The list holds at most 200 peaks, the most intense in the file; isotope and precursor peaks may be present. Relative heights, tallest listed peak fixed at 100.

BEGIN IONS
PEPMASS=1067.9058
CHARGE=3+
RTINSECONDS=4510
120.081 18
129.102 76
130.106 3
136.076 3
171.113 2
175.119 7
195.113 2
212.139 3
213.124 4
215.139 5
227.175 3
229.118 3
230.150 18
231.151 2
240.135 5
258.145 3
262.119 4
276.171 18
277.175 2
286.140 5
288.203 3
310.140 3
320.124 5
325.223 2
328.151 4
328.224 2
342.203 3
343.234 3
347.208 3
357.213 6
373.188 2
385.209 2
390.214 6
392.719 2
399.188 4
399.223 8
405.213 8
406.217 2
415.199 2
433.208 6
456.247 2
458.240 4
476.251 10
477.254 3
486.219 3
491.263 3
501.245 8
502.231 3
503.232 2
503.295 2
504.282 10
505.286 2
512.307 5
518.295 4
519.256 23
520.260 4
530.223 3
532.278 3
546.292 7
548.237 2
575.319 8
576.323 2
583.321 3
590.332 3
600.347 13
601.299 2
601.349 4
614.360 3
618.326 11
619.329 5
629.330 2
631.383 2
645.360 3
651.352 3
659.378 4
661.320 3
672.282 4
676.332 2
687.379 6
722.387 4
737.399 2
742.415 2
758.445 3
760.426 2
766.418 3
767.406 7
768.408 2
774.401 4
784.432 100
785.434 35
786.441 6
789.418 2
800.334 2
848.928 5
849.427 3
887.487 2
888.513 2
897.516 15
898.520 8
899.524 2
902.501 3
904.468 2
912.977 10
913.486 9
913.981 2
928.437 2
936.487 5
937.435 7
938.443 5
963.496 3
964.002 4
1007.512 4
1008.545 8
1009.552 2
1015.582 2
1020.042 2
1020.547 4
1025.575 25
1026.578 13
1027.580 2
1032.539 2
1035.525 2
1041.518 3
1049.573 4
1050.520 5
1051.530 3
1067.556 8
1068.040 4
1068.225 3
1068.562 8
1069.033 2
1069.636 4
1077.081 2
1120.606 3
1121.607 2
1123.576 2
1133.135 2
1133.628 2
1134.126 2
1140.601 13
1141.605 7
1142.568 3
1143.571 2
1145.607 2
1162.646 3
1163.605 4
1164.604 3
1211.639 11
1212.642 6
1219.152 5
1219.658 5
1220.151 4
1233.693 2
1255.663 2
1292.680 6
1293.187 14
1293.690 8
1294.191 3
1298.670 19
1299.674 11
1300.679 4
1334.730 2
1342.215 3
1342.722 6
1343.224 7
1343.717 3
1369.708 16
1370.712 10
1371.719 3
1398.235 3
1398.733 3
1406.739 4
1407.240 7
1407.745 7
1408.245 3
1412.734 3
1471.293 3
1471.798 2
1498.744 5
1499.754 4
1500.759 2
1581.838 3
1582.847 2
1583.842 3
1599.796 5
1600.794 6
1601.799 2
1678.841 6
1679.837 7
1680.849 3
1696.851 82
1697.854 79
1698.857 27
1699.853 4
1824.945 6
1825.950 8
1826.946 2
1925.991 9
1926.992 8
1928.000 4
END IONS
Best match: (+43.01)-AFKEVFGDLLLTKPTEASADQLPSPSQLR
Probability: 0.99
Alternative assignments: none
Molecular formula: C143H229N37O46 | Calculated monoisotopic mass: 3200.6717 Da | Share of listed intensity explained: 78% | Observed mass: 3200.696 Da
Annotation:
  175.119 y1
  288.203 y2
  503.295 y4
  600.347 y5
  687.379 y6
  784.432 y7
  392.719 y7^2
  897.516 y8
  1025.575 y9
  1140.601 y10
  1211.639 y11
  1298.670 y12
  1369.708 y13
  1498.744 y14
  1599.796 y15
  1696.851 y16
  848.928 y16^2
  1824.945 y17
  912.977 y17^2
  1925.991 y18
  963.496 y18^2
  1020.042 y19^2
  1133.135 y21^2
  1219.152 y23^2
  1292.680 y24^2
  1342.215 y25^2
  1406.739 y26^2
  262.119 b2
  390.214 b3
  519.256 b4
  618.326 b5
  937.435 b8
  1050.520 b9
  1163.605 b10
  583.321 y5-NH3
  766.418 y7-H2O
  767.406 y7-NH3
  1008.545 y9-NH3
  504.282 y9-H2O^2
  1123.576 y10-NH3
  1678.841 y16-H2O
  904.468 y17-NH3^2
  1398.235 y26-NH3^2
  373.188 b3-NH3
  501.245 b4-H2O
  502.231 b4-NH3
  601.299 b5-NH3
  1145.607 b10-H2O
  491.263 a4
  590.332 a5
  212.139 int. TK-H2O
  215.139 int. LT
  227.175 int. LL
  229.118 int. EV
  230.150 int. TK
  240.135 int. KE-H2O
  258.145 int. KE
  276.171 int. FK
  286.140 int. GDL
  310.140 int. PTE-H2O
  320.124 int. FGD
  325.223 int. LTK-H2O
  328.151 int. PTE
  328.224 int. LLT
  342.203 int. DLL
  343.234 int. LTK
  357.213 int. KEV
  399.188 int. PTEA
  399.223 int. GDLL
  405.213 int. FKE
  433.208 int. EVFG
  456.247 int. KPTE
  486.219 int. PTEAS
  120.081 Imm-F
  231.151 int. TK isotope
  277.175 int. FK isotope
  406.217 int. FKE isotope
  520.260 b4 isotope
  601.349 y5 isotope
  619.329 b5 isotope
  768.408 y7-NH3 isotope
  785.434 y7 isotope
  786.441 y7 2nd isotope
  849.427 y16^2 isotope
  898.520 y8 isotope
  899.524 y8 2nd isotope
  913.486 y17^2 isotope
  913.981 y17^2 2nd isotope
  938.443 b8 isotope
  964.002 y18^2 isotope
  1009.552 y9-NH3 isotope
  1020.547 y19^2 isotope
  1026.578 y9 isotope
  1027.580 y9 2nd isotope
  1051.530 b9 isotope
  1133.628 y21^2 isotope
  1134.126 y21^2 2nd isotope
  1141.605 y10 isotope
  1164.604 b10 isotope
  1212.642 y11 isotope
  1219.658 y23^2 isotope
  1220.151 y23^2 2nd isotope
  1293.187 y24^2 isotope
  1293.690 y24^2 2nd isotope
  1294.191 y24^2 3rd isotope
  1299.674 y12 isotope
  1300.679 y12 2nd isotope
  1342.722 y25^2 isotope
  1343.224 y25^2 2nd isotope
  1343.717 y25^2 3rd isotope
  1370.712 y13 isotope
  1371.719 y13 2nd isotope
  1398.733 y26-NH3^2 isotope
  1407.240 y26^2 isotope
  1407.745 y26^2 2nd isotope
  1408.245 y26^2 3rd isotope
  1499.754 y14 isotope
  1500.759 y14 2nd isotope
  1600.794 y15 isotope
  1601.799 y15 2nd isotope
  1679.837 y16-H2O isotope
  1680.849 y16-H2O 2nd isotope
  1697.854 y16 isotope
  1698.857 y16 2nd isotope
  1699.853 y16 3rd isotope
  1825.950 y17 isotope
  1826.946 y17 2nd isotope
  1926.992 y18 isotope
  1928.000 y18 2nd isotope

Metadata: Sample origin: Homo sapiens. Sample conditions: clinical group: histologically normal; time: adult; material: natural killer cells; extract: basic reversed-phase peptide fractionation; method: basic reversed-phase fractionation, LTQ Orbitrap Elite; fraction: 12. Enzyme: trypsin. The technique used to fragment the peptides was HCD.